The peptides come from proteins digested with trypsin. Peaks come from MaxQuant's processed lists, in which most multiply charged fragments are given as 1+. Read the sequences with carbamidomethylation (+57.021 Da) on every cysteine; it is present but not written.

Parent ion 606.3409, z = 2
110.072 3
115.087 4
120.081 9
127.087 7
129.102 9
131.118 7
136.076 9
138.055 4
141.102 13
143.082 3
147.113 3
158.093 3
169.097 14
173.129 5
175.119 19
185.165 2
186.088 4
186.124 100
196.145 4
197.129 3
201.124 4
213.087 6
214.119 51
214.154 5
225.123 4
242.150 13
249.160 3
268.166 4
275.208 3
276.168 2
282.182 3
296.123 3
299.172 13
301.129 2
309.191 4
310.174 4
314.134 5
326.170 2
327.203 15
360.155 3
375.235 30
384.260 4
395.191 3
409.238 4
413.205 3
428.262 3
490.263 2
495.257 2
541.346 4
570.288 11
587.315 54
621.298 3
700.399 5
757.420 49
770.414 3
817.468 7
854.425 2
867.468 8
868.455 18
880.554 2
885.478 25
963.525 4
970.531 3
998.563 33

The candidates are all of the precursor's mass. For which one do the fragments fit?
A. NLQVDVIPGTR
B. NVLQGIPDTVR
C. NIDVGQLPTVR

B, i.e. NVLQGIPDTVR. Ion matches (b and y): 4 for A, 10 for B and 2 for C.

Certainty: 0.99
Peak annotations:
- y1-17, 158.093
- internal TV-28, 173.129
- y1, 175.119
- internal QG, 186.088
- a2, 186.124
- internal TV, 201.124
- internal PD, 213.087
- b2, 214.119
- internal LQ-28, 214.154
- internal LQ, 242.150
- internal GIP, 268.166
- internal PDT-18, 296.123
- internal LQG, 299.172
- b3-18, 309.191
- b3-17, 310.174
- internal PDT, 314.134
- internal IPD, 326.170
- b3, 327.203
- y3, 375.235
- internal PDTV, 413.205
- y4, 490.263
- b5-17, 495.257
- y5-17, 570.288
- y5, 587.315
- y6, 700.399
- y7, 757.420
- y8-18, 867.468
- y8-17, 868.455
- y8, 885.478
- y9, 998.563